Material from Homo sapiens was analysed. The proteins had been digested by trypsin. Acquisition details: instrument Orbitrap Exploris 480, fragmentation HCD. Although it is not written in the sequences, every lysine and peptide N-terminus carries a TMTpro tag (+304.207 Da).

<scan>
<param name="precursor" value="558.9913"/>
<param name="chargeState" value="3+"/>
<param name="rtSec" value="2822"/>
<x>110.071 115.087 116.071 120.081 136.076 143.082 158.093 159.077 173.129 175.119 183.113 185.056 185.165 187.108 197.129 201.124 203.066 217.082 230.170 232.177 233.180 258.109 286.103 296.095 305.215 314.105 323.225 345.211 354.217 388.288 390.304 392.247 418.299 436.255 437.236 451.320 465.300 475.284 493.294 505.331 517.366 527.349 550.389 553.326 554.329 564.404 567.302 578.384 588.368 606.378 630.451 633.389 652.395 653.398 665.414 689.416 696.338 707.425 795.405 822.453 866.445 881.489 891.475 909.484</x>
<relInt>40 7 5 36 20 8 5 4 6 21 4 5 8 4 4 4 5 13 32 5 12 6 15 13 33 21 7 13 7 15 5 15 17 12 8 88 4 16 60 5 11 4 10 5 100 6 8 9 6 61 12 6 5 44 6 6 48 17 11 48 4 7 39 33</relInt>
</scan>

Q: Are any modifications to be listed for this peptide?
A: The answer is no.

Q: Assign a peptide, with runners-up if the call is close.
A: STLTDSLVCK, probability 99%

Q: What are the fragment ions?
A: {"173.129": "int SL-CO", "183.113": "int SL-H2O", "185.056": "int DS-H2O", "201.124": "int SL", "203.066": "int DS", "217.082": "int TD", "305.215": "tag ion", "392.247": "b1", "451.320": "y1", "465.300": "a2", "475.284": "b2-H2O", "493.294": "b2", "554.329": "y2", "578.384": "a3", "588.368": "b3-H2O", "606.378": "b3", "653.398": "y3", "689.416": "b4-H2O", "707.425": "b4", "822.453": "b5", "881.489": "a6", "891.475": "b6-H2O", "909.484": "b6"}

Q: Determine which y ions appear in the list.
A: y1, y2 and y3.

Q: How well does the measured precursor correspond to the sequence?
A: The m/z should be 558.9912 in theory, so the error is +0.1 ppm.

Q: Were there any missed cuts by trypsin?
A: None were missed.